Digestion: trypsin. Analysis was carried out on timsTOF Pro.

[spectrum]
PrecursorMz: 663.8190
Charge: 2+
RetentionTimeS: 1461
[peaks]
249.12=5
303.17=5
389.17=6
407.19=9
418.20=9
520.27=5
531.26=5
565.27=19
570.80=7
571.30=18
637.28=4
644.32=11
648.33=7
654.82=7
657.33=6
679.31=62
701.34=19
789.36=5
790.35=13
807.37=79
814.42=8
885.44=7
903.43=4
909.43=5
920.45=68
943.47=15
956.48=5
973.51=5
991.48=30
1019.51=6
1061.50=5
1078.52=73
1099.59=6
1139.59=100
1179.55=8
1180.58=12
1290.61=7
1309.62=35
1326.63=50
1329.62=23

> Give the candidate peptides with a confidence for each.
- FTSALQNFDQR	high

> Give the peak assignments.
807.37 y6, 1078.52 y9, 920.45 y7, 679.31 y5, 1326.63 prec, 991.48 y8, 565.27 y4, 790.35 y6-NH3, 418.20 y3, 407.19 b4, 1179.55 y10, 654.82 prec-H2O²⁺, 648.33 b6, 389.17 b4-H2O, 1061.50 y9-NH3, 789.36 y6-H2O, 531.26 y9-NH3²⁺, 303.17 y2, 520.27 b5, 909.43 b8, 249.12 b2, 903.43 y7-NH3

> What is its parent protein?
RRM domain-containing protein (PDIGIT_LOCUS13774, A0A9W4XR55), residues 141 to 151.

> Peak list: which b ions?
b2, b4, b5, b6 and b8.

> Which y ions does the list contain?
y2, y3, y4, y5, y6, y7, y8, y9 and y10.